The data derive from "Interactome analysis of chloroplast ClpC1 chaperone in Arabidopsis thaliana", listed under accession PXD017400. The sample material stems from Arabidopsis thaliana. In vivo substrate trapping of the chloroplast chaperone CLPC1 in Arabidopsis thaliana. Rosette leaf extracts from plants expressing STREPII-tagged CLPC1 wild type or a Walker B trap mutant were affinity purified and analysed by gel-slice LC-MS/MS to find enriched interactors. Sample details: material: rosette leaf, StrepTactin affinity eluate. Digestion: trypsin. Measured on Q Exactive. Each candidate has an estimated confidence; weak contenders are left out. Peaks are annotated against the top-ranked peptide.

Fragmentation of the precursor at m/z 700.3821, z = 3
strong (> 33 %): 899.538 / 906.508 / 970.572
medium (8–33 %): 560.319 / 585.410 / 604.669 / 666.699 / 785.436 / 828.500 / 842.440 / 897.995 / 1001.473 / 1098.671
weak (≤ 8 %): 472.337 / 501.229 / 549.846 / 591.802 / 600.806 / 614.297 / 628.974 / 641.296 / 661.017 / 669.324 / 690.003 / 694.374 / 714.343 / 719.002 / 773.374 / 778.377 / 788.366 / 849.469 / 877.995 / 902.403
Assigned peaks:
585.410 y5
828.500 y7
899.538 y8
970.572 y9
1098.671 y10
785.436 y14²⁺
877.995 y16²⁺
906.508 y17²⁺
604.669 y17³⁺
666.699 y18³⁺
788.366 b7
902.403 b8
1001.473 b9
600.806 b11²⁺
897.995 y17-NH3²⁺
591.802 b11-H2O²⁺
694.374 precursor-H2O³⁺
501.229 int(KEEN)
Suggested sequence: TWGGKEENVKAAQDILLAR (secure)
Mods: none | Monoisotopic mass: 2098.1171 Da | Precursor error: +3.5 ppm | Share of listed intensity explained: 82% | Cleavages seen: 11 of 18 | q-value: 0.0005 | Organism: Arabidopsis thaliana | Precursor neutral mass: 2098.124 Da